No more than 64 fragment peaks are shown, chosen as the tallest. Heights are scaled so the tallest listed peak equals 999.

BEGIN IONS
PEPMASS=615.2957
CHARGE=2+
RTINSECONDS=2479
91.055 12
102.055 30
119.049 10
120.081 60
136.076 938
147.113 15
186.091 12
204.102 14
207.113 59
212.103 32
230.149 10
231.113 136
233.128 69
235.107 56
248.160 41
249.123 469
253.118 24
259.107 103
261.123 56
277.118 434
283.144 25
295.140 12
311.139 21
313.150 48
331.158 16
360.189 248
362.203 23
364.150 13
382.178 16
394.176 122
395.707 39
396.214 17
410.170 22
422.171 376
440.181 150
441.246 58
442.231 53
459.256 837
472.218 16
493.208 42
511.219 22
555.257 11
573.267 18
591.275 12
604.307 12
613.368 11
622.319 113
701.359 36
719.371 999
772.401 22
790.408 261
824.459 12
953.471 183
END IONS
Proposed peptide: EFYAPYPNTK [99%]
Modifications: none | Formula: C59H80N12O17 | Precursor error: +0.3 ppm | Matched intensity: 93% | From protein: Phycobiliprotein ApcE (apcE, Q55544) | Position in protein: 790-799 | Precursor neutral mass: 1228.577 Da
Fragment matches: 719.37 = y6 | 136.08 = immonium Y | 459.26 = y4 | 249.12 = a2 | 277.12 = b2 | 422.17 = b3-H2O | 790.41 = y7 | 360.19 = y6 2+ | 953.47 = y8 | 440.18 = b3 | 622.32 = y5 | 259.11 = b2-H2O | 233.13 = internal PY-CO | 120.08 = immonium F | 207.11 = internal YA-CO | 441.25 = y4-H2O | 261.12 = internal PY | 235.11 = internal YA | 442.23 = y4-NH3 | 313.15 = internal PNT | 493.21 = b4-H2O | 248.16 = y2 | 395.71 = y7 2+ | 701.36 = y6-H2O | 212.10 = internal PN | 102.06 = a1 | 283.14 = internal FY-CO | 362.20 = y3 | 511.22 = b4 | 772.40 = y7-H2O | 311.14 = internal FY | 573.27 = internal PYPNT | 472.22 = internal PYPN | 382.18 = internal FYA | 147.11 = y1 | 604.31 = y5-H2O | 295.14 = internal PNT-H2O | 230.15 = y2-H2O

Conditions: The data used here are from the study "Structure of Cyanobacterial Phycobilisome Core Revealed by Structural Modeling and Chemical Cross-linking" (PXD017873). The sample originates from Synechocystis sp. PCC 6803 substr. GT-S. Experimental condition: treatment: BS3 chemical cross-linking. Protease for the digest: trypsin. The mass spectrometer was Q Exactive HF.